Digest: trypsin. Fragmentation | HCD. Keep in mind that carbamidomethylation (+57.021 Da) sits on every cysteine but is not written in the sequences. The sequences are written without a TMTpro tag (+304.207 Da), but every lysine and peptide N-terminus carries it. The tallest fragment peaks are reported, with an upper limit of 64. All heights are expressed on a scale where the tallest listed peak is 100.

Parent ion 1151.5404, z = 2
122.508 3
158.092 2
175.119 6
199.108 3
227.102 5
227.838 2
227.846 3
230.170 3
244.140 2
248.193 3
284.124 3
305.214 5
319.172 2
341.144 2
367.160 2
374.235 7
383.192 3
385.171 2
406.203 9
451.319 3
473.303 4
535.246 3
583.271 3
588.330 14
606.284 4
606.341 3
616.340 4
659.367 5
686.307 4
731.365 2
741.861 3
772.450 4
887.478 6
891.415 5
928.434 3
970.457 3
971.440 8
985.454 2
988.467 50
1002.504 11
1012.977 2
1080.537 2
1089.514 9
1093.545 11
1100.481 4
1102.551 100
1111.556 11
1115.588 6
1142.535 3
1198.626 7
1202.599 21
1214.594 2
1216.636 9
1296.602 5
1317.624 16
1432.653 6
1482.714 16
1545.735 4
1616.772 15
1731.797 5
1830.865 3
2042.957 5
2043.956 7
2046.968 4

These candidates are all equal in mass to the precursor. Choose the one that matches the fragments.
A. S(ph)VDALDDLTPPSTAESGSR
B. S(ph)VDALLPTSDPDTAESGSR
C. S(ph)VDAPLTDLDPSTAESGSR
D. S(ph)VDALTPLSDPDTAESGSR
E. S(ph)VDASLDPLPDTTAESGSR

Option A: S(ph)VDALDDLTPPSTAESGSR.

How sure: 99%
Interpreted peaks: y1 = 175.119 | y3 = 319.172 | y4 = 406.203 | y5 = 535.246 | y6 = 606.284 | y9 = 891.415 | y10 = 988.467 | y11 = 1089.514 | y12 = 1202.599 | y13 = 1317.624 | y14 = 1432.653 | y15 = 1545.735 | y16 = 1616.772 | y17 = 1731.797 | y18 = 1830.865 | b3 = 686.307 | b6 = 985.454 | b7 = 1100.481 | y1-NH3 = 158.092 | y2-H2O = 244.140 | y10-H2O = 970.457 | y10-NH3 = 971.440 | b2-H3PO4 = 473.303 | b3-H3PO4 = 588.330 | b4-H3PO4 = 659.367 | b5-H3PO4 = 772.450 | b6-H3PO4 = 887.478 | b7-H3PO4 = 1002.504 | b8-H3PO4 = 1115.588 | b9-H3PO4 = 1216.636 | b9-H2O = 1296.602 | prec-H3PO4 2+ = 1102.551 | prec-H2O 2+ = 1142.535 | int(TP) = 199.108 | int(TPPS) = 383.192 | int(PPSTAE) = 583.271 | intact tag = 305.214